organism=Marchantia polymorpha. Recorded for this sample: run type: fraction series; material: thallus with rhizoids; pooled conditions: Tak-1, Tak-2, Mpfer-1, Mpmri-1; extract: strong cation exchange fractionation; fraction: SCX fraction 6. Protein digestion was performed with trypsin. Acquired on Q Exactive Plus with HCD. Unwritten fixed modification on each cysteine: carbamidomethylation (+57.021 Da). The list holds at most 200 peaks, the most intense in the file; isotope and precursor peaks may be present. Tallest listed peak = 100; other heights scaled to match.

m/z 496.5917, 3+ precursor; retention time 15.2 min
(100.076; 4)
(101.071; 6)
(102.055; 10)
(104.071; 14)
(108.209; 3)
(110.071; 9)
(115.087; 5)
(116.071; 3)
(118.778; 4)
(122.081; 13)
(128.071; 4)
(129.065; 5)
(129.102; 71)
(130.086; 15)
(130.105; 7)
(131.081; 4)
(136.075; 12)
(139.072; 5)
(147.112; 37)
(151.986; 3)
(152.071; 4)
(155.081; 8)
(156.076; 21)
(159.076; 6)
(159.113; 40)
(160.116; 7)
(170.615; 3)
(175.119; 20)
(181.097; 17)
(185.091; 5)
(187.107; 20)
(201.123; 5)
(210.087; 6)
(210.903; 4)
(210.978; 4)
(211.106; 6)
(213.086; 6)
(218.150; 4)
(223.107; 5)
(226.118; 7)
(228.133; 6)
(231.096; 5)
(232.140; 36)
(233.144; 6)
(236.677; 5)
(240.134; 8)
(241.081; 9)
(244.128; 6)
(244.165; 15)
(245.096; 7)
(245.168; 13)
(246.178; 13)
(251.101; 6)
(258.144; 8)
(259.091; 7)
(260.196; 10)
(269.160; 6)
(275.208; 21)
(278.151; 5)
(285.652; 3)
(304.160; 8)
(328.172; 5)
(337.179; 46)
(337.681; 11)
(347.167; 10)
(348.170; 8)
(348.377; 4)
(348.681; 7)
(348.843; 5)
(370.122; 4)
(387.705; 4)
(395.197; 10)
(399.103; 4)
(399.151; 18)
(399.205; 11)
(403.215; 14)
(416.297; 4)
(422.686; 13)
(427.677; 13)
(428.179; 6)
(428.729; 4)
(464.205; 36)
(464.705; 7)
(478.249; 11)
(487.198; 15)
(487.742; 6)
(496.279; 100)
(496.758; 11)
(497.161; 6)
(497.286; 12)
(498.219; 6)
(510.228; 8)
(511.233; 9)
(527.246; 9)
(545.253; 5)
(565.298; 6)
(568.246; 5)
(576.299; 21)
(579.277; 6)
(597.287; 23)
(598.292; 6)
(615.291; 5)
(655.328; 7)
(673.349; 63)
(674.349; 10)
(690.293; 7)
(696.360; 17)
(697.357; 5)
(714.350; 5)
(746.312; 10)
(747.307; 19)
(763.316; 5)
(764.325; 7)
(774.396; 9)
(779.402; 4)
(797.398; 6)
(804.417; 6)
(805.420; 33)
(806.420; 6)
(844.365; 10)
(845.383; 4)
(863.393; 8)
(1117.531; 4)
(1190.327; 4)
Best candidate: EEEKVVTPGEDKK
Match probability: 99%
Modified residues: none; Molecular formula: C63H106N16O25; Monoisotopic mass: 1486.7515 Da; Precursor mass error: +1.2 ppm; Order not fixed by the main ion series: E3-V5, G9-D11
Explained peaks: a1+ = 102.055 | y1-H2O+ = 129.102 | y1-NH3+ = 130.086 | y1-H2O+ iso1 = 130.105 | y1+ = 147.112 | y3-NH3++ = 187.107 | a2+ = 231.096 | b2-H2O+ = 241.081 | b2+ = 259.091 | y2+ = 275.208 | y6-H2O++ = 328.172 | y6++ = 337.179 | y6++ iso1 = 337.681 | b6-H2O++ = 348.681 | b3-H2O+ = 370.122 | y7++ = 387.705 | internal PGED = 399.151 | b7-H2O++ = 399.205 | b4-H2O+ = 498.219 | internal PGEDK = 527.246 | y5+ = 576.299 | b5-H2O+ = 597.287 | b5-H2O+ iso1 = 598.292 | b5+ = 615.291 | y6+ = 673.349 | y6+ iso1 = 674.349 | b6-H2O+ = 696.360 | b6-H2O+ iso1 = 697.357 | y7+ = 774.396 | b7-H2O+ = 797.398